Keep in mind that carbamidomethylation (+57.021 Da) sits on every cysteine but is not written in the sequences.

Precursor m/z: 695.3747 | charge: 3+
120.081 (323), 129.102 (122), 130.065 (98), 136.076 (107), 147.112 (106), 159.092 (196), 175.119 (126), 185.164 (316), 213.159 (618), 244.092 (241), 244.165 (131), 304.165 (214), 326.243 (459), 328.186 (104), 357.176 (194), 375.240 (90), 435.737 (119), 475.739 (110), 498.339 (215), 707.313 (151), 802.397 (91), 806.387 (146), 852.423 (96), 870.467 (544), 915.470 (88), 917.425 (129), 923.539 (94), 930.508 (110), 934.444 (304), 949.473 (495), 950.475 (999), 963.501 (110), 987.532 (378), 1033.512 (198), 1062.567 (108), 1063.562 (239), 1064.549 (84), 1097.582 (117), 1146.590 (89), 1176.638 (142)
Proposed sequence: LHYQPYLLSVPLEDQIR (good)
Mass error: -3.8 ppm
Backbone bonds with an ion: 3 of 16
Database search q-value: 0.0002
Peak annotations: 870.467 y7 | 175.119 y1 | 435.737 y7²⁺ | 1097.582 b9-H2O | 136.076 immonium Y | 915.470 b7
Looks chimeric with: GDALVQVMGDWAK [z=2] - 147.112 y1 | 244.092 b3 | 357.176 b4 | 707.313 y6 | 806.387 y7 | 934.444 y8 | 1033.512 y9 | 1146.590 y10

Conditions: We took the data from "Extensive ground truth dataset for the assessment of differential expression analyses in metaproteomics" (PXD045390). Protein cleavage by trypsin. Mass spectrometer Orbitrap Exploris 480, fragmentation HCD.